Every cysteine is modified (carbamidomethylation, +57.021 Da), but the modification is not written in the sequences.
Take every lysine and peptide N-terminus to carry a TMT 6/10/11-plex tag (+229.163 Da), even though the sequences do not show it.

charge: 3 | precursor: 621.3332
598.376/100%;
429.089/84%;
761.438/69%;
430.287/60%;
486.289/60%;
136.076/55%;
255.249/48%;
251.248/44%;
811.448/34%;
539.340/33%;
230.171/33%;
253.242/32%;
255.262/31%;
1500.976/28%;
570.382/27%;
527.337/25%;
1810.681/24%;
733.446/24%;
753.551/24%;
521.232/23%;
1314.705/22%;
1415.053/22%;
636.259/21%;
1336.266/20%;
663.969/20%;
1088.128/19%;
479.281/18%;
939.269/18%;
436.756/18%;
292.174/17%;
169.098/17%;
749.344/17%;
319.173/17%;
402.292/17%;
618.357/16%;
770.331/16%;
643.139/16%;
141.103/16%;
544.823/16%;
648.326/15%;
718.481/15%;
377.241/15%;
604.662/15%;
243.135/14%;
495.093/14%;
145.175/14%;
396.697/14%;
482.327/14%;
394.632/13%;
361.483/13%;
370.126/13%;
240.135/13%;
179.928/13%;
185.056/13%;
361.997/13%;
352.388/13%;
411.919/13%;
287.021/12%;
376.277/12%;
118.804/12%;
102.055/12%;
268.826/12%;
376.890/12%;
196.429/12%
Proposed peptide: SLPAYPAALLDSDSGR, probability 0.99
Modifications: only the fixed ones
Elemental formula: C79[13C]4H133N20[15N]O27
Error: -0.4 ppm
Intensity explained: 33%
Protein match: Protein phosphatase 1 regulatory subunit 3G (A0A3Q2CMW1)
Observed mass: 1860.978 Da
Order taken from the database: S1-L2, P6-L9, S12-D13, S14-R16
Fragment assignments: 136.076 = immonium Y; 230.171 = whole tag; 240.135 = int(PAA); 319.173 = y(3); 402.292 = a(2); 430.287 = b(2); 521.232 = y(5); 527.337 = b(3); 570.382 = a(4); 598.376 = b(4); 636.259 = y(6); 733.446 = a(5); 749.344 = y(7); 761.438 = b(5)

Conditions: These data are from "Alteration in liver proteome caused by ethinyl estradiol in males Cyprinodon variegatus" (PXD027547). Taxon: Cyprinodon variegatus. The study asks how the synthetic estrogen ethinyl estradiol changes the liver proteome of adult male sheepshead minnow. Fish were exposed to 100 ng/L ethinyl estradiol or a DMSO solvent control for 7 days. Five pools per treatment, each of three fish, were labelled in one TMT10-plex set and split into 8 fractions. The sample: run type: fraction series; material: liver; sex: male; TMT mix: 5 ethinyl estradiol 100 ng/L pools and 5 solvent control (DMSO) pools; time: 7 days exposure. Digest: trypsin. Spectra from LTQ Orbitrap Elite.